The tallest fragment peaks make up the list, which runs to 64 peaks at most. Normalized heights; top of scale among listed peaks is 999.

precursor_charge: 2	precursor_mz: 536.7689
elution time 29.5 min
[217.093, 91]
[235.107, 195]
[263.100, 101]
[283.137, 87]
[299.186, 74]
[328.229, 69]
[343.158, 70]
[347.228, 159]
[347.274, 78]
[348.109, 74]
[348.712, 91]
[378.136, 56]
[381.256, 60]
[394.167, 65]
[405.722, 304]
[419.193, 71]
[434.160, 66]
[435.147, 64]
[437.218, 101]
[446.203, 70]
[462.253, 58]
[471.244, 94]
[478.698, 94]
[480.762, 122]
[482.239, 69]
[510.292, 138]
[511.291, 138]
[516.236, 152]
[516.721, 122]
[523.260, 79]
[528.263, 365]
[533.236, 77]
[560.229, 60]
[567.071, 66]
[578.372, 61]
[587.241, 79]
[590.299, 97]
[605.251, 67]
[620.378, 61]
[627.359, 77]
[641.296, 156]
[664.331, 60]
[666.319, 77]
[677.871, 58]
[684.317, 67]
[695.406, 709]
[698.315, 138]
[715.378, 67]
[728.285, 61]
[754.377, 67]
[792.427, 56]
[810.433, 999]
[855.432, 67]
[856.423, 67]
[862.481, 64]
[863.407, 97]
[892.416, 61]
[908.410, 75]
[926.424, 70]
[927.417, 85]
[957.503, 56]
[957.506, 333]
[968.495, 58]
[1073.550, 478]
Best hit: DFDGKYSIK
ID confidence: very strong, 99%
Modified residues: none | Share of listed intensity explained: 37% | Backbone bonds with an ion: 7 of 8 | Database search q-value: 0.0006 | Measured neutral mass: 1071.523 Da | Order not fixed by the main ion series: S7-I8
Peak identities: {"235.11": "a2", "263.10": "b2", "347.23": "y3", "405.72": "y7²⁺", "435.15": "b4", "510.29": "y4", "620.38": "y5-H2O", "695.41": "y6", "792.43": "y7-H2O", "810.43": "y7", "908.41": "b8-H2O", "926.42": "b8", "957.50": "y8"}

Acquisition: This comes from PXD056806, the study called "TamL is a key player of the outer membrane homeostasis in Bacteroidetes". Sample species: Flavobacterium johnsoniae. The sample: medium: CYE medium. The digesting enzyme was trypsin. Instrument: timsTOF Pro.